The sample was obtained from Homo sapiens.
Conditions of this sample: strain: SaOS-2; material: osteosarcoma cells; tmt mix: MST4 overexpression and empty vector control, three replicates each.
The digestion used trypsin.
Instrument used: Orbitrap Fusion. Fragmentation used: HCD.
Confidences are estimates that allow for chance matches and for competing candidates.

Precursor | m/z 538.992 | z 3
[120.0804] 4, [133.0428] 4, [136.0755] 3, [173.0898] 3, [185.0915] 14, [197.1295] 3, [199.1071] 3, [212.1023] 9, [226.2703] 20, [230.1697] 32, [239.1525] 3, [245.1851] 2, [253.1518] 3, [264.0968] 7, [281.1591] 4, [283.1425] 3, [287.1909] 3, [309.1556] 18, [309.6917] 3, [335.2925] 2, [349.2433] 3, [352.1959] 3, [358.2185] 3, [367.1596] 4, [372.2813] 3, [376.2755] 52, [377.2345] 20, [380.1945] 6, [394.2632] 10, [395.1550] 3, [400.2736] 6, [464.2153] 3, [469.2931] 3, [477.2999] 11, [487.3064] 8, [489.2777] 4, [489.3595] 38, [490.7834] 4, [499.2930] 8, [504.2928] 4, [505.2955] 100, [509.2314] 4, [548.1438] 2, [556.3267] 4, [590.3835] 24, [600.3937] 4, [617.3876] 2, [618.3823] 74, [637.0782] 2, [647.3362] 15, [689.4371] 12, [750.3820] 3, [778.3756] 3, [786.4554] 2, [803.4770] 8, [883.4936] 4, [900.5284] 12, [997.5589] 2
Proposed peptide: (tmt)-FQIPPNAELK(tmt) - 99%
Theoretical neutral mass: 1613.9547 Da; Backbone bonds with an ion: 9 of 9; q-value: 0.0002; Source protein: Peptidyl-prolyl cis-trans isomerase FKBP4 (FKBP4, Q02790); Residues whose order the peaks leave open: none
Explained peaks: 376.2755 = y1, 489.3595 = y2, 245.1851 = y2^2, 689.4371 = y4, 803.4770 = y5, 900.5284 = y6, 499.2930 = y7^2, 377.2345 = b1, 505.2955 = b2, 618.3823 = b3, 997.5589 = b7, 600.3937 = y3-H2O, 786.4554 = y5-NH3, 883.4936 = y6-NH3, 490.7834 = y7-NH3^2, 349.2433 = a1, 477.2999 = a2, 590.3835 = a3, 212.1023 = int(PN), 309.1556 = int(PPN), 380.1945 = int(PPNA), 509.2314 = int(PPNAE), 120.0804 = Imm-F, 230.1697 = cleaved tag